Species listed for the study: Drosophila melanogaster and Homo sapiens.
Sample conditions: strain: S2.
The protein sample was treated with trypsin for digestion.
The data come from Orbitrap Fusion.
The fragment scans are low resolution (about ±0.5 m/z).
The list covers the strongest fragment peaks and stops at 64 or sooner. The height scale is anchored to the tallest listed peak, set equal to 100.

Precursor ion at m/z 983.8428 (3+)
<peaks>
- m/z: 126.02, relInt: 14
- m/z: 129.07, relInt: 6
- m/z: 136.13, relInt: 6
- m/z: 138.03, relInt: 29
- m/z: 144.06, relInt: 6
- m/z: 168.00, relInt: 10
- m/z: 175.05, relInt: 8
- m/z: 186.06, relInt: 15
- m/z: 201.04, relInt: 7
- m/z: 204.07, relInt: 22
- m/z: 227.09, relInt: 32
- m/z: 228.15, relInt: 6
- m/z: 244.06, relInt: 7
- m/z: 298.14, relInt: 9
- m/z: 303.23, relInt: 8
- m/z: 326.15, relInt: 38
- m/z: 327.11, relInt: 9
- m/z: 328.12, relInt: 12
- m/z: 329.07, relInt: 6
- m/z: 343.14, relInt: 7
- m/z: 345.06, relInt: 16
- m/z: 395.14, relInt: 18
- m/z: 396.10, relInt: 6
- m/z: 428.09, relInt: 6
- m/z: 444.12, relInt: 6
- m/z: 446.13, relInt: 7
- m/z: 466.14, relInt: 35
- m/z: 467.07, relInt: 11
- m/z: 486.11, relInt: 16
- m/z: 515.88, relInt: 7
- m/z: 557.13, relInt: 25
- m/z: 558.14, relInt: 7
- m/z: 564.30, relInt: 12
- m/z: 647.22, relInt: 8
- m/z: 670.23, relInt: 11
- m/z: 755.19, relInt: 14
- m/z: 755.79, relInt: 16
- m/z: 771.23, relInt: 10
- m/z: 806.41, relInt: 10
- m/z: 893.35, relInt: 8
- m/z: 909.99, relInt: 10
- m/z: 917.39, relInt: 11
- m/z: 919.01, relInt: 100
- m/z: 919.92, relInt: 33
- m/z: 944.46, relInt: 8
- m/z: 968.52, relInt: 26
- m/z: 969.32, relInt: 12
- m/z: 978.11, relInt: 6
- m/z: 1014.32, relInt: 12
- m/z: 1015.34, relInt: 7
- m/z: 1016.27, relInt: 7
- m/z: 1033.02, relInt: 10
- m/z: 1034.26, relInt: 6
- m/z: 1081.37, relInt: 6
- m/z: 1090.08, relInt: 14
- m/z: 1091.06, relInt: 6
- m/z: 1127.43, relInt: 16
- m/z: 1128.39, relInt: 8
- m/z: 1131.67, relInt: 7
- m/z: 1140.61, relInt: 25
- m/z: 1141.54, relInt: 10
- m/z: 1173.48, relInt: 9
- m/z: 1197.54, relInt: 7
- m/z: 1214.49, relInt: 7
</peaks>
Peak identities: 175.05 [y1], 303.23 [y2], 806.41 [y7], 893.35 [y8], 515.88 [y9++], 1127.43 [y10], 564.30 [y10++], 1214.49 [y11], 755.79 [y14++], 919.01 [y17++], 968.52 [y18++], 1033.02 [y19++], 1090.08 [y20++], 1140.61 [y21++], 227.09 [b2], 326.15 [b3], 486.11 [b4], 557.13 [b5], 670.23 [b6], 771.23 [b7], 1014.32 [b9], 909.99 [y17-H2O++], 1131.67 [y21-H2O++], 298.14 [a3], 558.14 [b5 isotope], 1015.34 [b9 isotope], 1128.39 [y10 isotope]
Hits:
#1 (ac)-ALVC(cam)ALTNEVPETPVVSPHSGAVFEKR, probability 0.99
Modifications: acetylation on the N-terminus and carbamidomethylation on C4
Molecular formula: C130H209N35O41S
Calculated mass: 2948.5066 Da
Intensity explained: 53%
Measured neutral mass: 2948.507 Da
Residues the ladder does not order: A1-L2, P11-T13, P14-V16, G21-E25